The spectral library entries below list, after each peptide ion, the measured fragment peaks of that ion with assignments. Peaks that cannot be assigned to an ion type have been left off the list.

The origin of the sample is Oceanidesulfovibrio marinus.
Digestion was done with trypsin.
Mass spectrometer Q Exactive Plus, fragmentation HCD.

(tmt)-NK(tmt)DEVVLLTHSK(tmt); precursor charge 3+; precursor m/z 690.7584
[102.055, 9] imm(E)
[110.072, 8] imm(H)
[230.170, 35] tag ion
[300.687, 7] y3++
[376.276, 100] y1
[408.753, 9] b3++
[463.308, 17] y2
[522.808, 9] b5++
[572.343, 21] b6++
[600.369, 12] y3
[628.885, 25] b7++
[684.755, 9] prec-H2O+++
[685.427, 15] b8++
[701.415, 11] y4
[735.951, 6] b9++
[814.499, 5] y5
Probability: 99%

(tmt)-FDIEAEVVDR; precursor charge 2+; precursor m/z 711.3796
[102.055, 6] imm(E)
[120.081, 8] imm(F)
[158.092, 8] y1-NH3
[175.119, 88] y1
[230.170, 62] tag ion
[273.119, 6] y2-NH3
[349.243, 6] a1
[377.237, 16] b1
[488.282, 12] y4
[492.265, 100] b2
[605.348, 4] b3
[688.360, 7] y6
[702.367, 5] prec-H2O++
[734.390, 6] b4
[805.434, 7] b5
[817.402, 5] y7
[930.488, 54] y8
[934.471, 11] b6
[1033.539, 5] b7
[1045.517, 12] y9
[1247.632, 8] b9
Probability: 99%

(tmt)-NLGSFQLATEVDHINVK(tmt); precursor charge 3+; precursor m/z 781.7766
[110.072, 55] imm(H)
[120.081, 17] imm(F)
[223.155, 7] internal HI-CO
[225.098, 9] internal DH-CO
[230.170, 30] tag ion
[231.097, 8] internal TE
[251.150, 8] internal HI
[253.093, 8] internal DH
[276.134, 7] internal FQ
[344.213, 12] b1
[352.161, 5] internal VDH
[376.275, 58] y1
[420.268, 46] y5++
[457.298, 9] b2
[475.344, 19] y2
[477.782, 14] y6++
[527.316, 9] y7++
[583.338, 5] b4-H2O
[589.387, 100] y3
[591.837, 6] y8++
[601.350, 16] b4
[642.362, 9] y9++
[677.878, 7] y10++
[702.471, 51] y4
[748.419, 12] b5
[775.770, 28] prec-H2O+++
[821.425, 24] b13++
[839.530, 20] y5
[876.477, 37] b6
[877.967, 11] b14++
[934.991, 9] b15++
[954.556, 22] y6
[989.563, 14] b7
[1053.623, 10] y7
[1060.600, 17] b8
[1161.652, 5] b9
[1182.667, 5] y8
[1283.716, 7] y9
[1290.689, 9] b10
[1354.755, 6] y10
[1389.754, 7] b11
[1504.786, 23] b12
Probability: 99%

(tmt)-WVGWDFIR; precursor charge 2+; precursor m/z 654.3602
[120.081, 87] imm(F)
[158.092, 12] y1-NH3
[159.091, 23] imm(W)
[175.119, 94] y1
[230.170, 89] tag ion
[271.176, 12] y2-NH3
[288.202, 6] y2
[388.254, 12] a1
[416.249, 42] b1
[418.244, 7] y3-NH3
[435.271, 100] y3
[515.317, 18] b2
[572.340, 11] b3
[645.353, 6] prec-H2O++
[758.418, 6] b4
[793.399, 17] y6
[873.445, 74] b5
[892.468, 30] y7
[1020.512, 29] b6
Probability: 99%

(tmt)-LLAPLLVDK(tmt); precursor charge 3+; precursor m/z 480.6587
[169.097, 4] internal AP
[183.149, 4] internal PL-CO
[185.165, 13] internal LV-CO
[187.108, 4] internal VD-CO
[211.144, 3] internal PL
[213.160, 3] internal LV
[215.103, 3] internal VD
[230.170, 21] tag ion
[295.689, 3] y3++
[315.259, 4] a1
[324.227, 2] internal PLL
[343.254, 11] b1
[376.275, 64] y1
[456.338, 17] b2
[473.292, 2] y2-H2O
[491.302, 100] y2
[499.380, 2] a3
[527.375, 95] b3
[549.360, 4] y8++
[590.371, 62] y3
[624.428, 8] b4
[703.454, 14] y4
[709.517, 12] a5
[737.512, 79] b5
[822.603, 4] a6
[850.596, 18] b6
Probability: 99%